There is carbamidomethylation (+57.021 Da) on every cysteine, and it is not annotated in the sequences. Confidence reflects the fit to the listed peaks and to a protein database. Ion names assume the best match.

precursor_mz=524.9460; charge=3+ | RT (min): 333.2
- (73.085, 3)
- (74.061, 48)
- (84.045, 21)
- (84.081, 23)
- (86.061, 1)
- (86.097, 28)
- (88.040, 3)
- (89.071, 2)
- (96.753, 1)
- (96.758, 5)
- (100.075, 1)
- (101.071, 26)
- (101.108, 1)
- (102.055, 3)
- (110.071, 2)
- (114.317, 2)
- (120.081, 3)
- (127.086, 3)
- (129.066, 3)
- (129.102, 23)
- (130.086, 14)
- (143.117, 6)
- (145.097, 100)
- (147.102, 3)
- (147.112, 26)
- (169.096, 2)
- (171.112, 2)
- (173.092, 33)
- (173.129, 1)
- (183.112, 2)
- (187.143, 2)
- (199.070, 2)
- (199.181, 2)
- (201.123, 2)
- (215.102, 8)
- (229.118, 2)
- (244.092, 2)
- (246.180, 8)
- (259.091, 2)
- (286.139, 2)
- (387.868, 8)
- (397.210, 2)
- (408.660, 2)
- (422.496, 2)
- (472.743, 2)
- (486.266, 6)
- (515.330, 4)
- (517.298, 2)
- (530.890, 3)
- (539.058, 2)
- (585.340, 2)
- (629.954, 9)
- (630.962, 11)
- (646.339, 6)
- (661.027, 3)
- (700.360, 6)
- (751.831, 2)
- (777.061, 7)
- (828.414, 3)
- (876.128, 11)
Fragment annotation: 147.112 is y(1)+ +K; 74.061 is y(1)++; 517.298 is y(4)+ +ELQ; 646.339 is y(5)+ +E; 486.266 is b(4)+; 585.340 is b(5)+ +V; 700.360 is b(6)+ +D; 828.414 is b(7)+ +Q; 129.102 is y(1)-H2O+; 130.086 is y(1)-NH3+; 127.086 is b(2)-NH3++; 84.045 is imm. E-H2O; 84.081 is imm. K-NH3; 86.097 is imm. L/I; 88.040 is imm. D; 101.071 is imm. Q; 101.108 is imm. K; 102.055 is imm. E
Proposed sequence: IRDTVDQVEELQK
Chance of being right: 0.99
Modified residues: none; Formula: C66H113N19O25; Bonds covered: 7 of 12; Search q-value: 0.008; Protein match: Dynein heavy chain, cytosolic (TRIADDRAFT_24890, B3RXD8); Location: 3210-3222; Stretches of unproven order: I1-T4, E10-Q12

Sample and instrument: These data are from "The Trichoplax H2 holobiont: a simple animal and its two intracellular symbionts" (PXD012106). The material is from Trichoplax sp. H2. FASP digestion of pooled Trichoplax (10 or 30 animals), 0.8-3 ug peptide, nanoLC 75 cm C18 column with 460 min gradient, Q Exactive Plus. Recorded for this sample: material: whole animals. The peptides result from digestion with trypsin. How were the ions fragmented? By HCD.